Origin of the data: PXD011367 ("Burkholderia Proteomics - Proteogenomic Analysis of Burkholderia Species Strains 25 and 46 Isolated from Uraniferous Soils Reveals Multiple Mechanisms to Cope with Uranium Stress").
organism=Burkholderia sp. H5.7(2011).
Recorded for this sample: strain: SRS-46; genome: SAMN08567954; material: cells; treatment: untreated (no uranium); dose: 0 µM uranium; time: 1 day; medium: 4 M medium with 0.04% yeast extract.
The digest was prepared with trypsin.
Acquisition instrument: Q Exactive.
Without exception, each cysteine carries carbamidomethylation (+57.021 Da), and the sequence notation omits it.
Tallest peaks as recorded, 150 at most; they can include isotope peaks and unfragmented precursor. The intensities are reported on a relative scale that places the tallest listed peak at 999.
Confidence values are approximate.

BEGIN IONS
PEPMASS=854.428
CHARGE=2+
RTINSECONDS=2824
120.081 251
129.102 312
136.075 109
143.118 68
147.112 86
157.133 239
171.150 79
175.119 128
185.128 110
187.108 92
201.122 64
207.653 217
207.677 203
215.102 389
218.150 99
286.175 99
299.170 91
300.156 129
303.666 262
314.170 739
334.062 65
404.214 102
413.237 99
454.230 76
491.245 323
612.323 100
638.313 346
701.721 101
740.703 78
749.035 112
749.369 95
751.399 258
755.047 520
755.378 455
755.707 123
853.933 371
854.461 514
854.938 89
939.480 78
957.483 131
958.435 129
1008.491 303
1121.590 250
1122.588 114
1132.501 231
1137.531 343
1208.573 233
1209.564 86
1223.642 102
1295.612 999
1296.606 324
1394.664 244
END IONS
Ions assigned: 147.112: y1, 218.150: y2, 404.214: y4, 491.245: y5, 638.313: y6, 751.399: y7, 1008.491: y9, 1137.531: y10, 1208.573: y11, 1295.612: y12, 1394.664: y13, 215.102: b2, 314.170: b3, 413.237: b4, 129.102: y1-H2O, 201.122: y2-NH3, 187.108: a2, 286.175: a3, 120.081: imm F, 1296.606: y12+i
ID: VDVVSAEEQIFSGEAK (prob. 0.99)
Chemical formula: C74H118N18O28
Theoretical neutral mass: 1706.8363 Da
Intensity explained: 51%
Backbone bonds with an ion: 12 of 15
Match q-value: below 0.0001
Precursor neutral mass: 1706.841 Da
Stretches of unproven order: V1-D2, E8-Q9, G13-E14